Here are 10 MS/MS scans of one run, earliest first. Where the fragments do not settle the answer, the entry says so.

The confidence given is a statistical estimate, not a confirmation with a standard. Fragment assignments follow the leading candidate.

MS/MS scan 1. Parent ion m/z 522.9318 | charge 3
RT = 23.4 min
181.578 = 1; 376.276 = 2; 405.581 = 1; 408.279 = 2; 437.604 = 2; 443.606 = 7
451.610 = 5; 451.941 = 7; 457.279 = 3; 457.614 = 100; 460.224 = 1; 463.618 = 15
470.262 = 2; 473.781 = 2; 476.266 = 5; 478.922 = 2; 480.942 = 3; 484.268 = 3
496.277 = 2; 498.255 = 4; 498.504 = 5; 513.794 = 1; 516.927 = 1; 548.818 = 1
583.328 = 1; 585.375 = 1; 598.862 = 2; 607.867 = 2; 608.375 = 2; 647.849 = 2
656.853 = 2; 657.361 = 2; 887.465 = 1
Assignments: 516.927 parent-H2O+++; 548.818 b5++; 583.328 b6-H3PO4++; 647.849 b7-H3PO4++
Possible sequences:
  [TMT6plex]-S[Phospho]VSRK[TMT6plex]S[Phospho]ER	toss-up, 45%
  [TMT6plex]-SVS[Phospho]RK[TMT6plex]S[Phospho]ER	long shot, 35%
  [TMT6plex]-S[Phospho]VS[Phospho]RK[TMT6plex]SER	long shot, 5%
These differ only in where the modification sits.

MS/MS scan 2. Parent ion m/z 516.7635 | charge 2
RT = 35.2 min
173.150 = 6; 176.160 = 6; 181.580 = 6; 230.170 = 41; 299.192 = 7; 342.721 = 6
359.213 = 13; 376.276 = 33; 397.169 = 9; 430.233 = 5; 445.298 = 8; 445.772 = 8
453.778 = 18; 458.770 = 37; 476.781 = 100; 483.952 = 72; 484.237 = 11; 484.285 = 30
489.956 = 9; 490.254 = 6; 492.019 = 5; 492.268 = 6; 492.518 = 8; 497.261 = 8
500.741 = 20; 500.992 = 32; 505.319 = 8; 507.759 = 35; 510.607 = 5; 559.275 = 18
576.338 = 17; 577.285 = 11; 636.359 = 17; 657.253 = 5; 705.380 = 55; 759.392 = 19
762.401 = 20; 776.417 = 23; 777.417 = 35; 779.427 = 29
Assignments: no assignments
Possible sequences: no confident match

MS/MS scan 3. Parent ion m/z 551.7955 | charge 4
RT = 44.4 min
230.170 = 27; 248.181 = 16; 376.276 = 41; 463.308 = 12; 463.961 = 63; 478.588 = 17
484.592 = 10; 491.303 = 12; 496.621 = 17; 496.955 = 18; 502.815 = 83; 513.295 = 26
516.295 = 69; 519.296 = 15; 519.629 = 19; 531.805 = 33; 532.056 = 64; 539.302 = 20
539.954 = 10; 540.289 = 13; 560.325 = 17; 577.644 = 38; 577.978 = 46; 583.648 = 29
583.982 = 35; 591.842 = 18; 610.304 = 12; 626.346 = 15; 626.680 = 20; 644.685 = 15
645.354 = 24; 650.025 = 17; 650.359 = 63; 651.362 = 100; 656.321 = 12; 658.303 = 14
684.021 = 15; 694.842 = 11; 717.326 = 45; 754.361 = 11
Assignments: 230.170 intact tag; 376.276 y1; 491.303 y2; 496.621 y6+++; 496.955 y6+++ isotope; 516.295 b7+++; 560.325 y3-H3PO4; 577.978 y8+++; 610.304 b9+++; 658.303 y3; 717.326 b4
Possible sequences:
  [TMT6plex]-NEEDK[TMT6plex]K[TMT6plex]DS[Phospho]DK[TMT6plex]	toss-up, 50%

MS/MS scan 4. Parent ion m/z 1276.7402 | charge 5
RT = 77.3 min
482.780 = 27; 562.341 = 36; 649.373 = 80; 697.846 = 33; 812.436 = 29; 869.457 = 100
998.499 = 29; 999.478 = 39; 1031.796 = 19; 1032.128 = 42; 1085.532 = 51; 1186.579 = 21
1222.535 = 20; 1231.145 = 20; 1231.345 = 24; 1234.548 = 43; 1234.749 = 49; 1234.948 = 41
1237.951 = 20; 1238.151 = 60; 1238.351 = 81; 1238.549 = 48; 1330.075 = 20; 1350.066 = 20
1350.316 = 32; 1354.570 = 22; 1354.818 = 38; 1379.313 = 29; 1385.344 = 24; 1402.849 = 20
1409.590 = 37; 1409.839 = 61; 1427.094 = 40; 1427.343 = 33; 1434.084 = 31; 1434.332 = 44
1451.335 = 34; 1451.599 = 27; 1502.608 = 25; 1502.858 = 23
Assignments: no assignments
Possible sequences: none found

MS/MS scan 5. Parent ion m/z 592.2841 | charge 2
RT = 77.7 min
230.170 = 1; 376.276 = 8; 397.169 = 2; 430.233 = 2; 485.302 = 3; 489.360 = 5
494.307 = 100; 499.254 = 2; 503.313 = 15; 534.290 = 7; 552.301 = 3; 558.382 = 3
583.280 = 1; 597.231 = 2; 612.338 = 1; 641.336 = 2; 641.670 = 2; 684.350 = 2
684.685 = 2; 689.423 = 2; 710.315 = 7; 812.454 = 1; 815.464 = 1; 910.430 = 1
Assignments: no assignments
Possible sequences: not identified

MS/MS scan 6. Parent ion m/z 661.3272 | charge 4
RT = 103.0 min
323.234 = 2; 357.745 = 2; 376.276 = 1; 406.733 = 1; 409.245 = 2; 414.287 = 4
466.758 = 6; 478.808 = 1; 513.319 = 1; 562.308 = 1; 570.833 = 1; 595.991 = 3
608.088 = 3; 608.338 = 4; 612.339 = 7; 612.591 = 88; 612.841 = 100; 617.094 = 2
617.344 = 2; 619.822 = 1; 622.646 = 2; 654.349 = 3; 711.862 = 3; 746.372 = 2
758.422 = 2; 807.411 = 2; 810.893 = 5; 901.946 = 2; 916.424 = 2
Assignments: no assignments
Possible sequences: unknown

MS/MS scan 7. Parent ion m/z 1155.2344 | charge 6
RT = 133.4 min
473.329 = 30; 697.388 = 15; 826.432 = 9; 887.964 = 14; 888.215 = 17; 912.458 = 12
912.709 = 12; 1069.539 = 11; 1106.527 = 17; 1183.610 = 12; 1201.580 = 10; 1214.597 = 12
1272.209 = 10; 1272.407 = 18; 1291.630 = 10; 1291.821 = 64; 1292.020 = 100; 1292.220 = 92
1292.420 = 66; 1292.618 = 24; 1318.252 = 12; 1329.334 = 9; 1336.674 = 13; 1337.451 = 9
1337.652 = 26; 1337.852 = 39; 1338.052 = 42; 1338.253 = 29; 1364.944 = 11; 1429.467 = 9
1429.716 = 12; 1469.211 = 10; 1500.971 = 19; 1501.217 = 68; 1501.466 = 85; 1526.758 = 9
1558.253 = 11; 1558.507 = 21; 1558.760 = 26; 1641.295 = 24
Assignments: no assignments
Possible sequences: none found

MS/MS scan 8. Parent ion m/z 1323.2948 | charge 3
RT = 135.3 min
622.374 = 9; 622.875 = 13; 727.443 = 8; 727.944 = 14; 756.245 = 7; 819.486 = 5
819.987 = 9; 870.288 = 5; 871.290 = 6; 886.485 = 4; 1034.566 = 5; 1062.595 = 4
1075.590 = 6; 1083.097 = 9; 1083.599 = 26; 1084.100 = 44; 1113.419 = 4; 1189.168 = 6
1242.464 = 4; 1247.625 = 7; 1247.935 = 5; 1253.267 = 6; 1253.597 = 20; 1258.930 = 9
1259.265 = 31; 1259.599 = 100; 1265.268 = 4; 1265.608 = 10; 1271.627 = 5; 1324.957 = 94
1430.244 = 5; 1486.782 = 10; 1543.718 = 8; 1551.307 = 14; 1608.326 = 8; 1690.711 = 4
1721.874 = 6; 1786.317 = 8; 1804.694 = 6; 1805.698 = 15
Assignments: no assignments
Possible sequences: unidentified

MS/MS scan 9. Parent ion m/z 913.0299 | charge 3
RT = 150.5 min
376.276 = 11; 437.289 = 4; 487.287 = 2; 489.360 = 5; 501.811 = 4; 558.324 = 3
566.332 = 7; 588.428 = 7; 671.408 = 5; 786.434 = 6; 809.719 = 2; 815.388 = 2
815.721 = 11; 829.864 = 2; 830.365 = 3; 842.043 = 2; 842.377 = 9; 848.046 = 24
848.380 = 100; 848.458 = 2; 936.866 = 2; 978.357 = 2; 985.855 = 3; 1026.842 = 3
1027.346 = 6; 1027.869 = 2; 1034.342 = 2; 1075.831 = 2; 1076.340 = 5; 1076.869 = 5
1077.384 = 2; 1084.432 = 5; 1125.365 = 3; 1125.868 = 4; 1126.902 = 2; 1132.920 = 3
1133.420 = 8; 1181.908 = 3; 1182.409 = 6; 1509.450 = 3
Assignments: no assignments
Possible sequences: no confident match

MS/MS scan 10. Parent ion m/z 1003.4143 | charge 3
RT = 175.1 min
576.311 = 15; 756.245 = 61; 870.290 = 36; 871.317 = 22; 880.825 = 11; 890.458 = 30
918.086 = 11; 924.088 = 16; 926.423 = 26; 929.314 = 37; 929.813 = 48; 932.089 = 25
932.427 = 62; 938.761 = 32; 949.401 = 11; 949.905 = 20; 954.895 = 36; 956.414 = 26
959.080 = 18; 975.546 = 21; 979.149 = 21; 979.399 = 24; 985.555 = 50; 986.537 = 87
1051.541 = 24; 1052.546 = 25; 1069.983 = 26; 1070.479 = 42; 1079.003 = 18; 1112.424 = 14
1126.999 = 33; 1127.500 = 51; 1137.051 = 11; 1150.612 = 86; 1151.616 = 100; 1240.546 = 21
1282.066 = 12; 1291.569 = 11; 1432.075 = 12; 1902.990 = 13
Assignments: no assignments
Possible sequences: not identified

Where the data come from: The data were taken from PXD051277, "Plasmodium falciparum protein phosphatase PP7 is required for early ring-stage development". The analysed material came from Plasmodium falciparum 3D7. Experimental condition: strain: 3D7 DiCre PP7-HA:loxP; material: schizonts (saponin-lysed parasite pellet); medium: RPMI 1640 with Albumax II in human erythrocytes; extract: SMOAC phosphopeptide enrichment, basic reversed-phase fractionation; tmt channels: vehicle (DMSO) vs rapamycin-induced PP7 disruption, 5 each; fraction: fraction 4. Digestion was done with trypsin. How were the spectra acquired? On Orbitrap Eclipse, using CID.